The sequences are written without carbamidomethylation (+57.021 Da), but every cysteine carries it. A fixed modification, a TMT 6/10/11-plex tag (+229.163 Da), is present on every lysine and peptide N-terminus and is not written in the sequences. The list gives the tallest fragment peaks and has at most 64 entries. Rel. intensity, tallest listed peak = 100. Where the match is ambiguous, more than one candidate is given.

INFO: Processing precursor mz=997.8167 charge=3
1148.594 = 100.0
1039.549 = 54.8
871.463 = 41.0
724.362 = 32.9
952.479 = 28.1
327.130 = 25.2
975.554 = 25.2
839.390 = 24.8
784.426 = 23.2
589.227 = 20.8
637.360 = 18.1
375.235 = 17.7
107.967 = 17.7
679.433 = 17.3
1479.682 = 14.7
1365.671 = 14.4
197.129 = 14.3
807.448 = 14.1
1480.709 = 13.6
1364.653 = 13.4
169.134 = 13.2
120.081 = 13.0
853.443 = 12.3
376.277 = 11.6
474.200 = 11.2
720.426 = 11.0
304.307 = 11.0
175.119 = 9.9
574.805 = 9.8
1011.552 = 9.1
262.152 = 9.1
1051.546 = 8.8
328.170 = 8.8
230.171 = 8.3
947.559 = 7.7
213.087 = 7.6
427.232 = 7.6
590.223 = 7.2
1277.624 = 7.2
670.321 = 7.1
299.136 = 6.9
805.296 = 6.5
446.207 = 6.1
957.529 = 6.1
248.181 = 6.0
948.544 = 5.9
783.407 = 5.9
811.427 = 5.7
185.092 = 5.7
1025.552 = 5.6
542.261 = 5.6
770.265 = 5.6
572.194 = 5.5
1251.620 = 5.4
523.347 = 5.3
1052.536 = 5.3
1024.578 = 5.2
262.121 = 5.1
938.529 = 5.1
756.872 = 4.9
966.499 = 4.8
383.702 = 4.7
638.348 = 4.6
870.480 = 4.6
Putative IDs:
* M[Oxidation]LFFSPAPDNFDSEPVLDSFDLSR [0.99]
PTMs: oxidation on M1; Molecular formula: C133[13C]4H200N29[15N]O43S; Mass error: +2.4 ppm; Explained intensity: 72%; Bonds covered: 17 of 23; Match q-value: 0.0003; Precursor neutral mass: 2990.428 Da; Residues the ladder does not order: M1-F3, P6-A7, P8-D9, S19-D21
Interpreted peaks:
1148.59,y10
1039.55,b7
871.46,b5
724.36,y6
952.48,y8
327.13,PDN internal
975.55,b7-CH4SO
839.39,y7
784.43,b4
589.23,PDNFD internal
637.36,b3
375.24,y3
1479.68,y13
1365.67,b10
197.13,PV internal
1364.65,y12
169.13,PV-CO internal
120.08,imm F
853.44,b5-H2O
474.20,PDNF internal
720.43,b4-CH4SO
175.12,y1
574.81,y10++
1011.55,a7
262.15,y2
1051.55,y9
230.17,intact tag
213.09,PD internal
1277.62,y11
185.09,SP internal
1251.62,b9
262.12,NF internal

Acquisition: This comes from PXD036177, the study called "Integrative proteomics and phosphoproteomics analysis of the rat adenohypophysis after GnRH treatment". The biological source of the sample is Rattus norvegicus. Cleavage enzyme: trypsin. The measurements used Q Exactive HF as the mass spectrometer and HCD for fragmentation.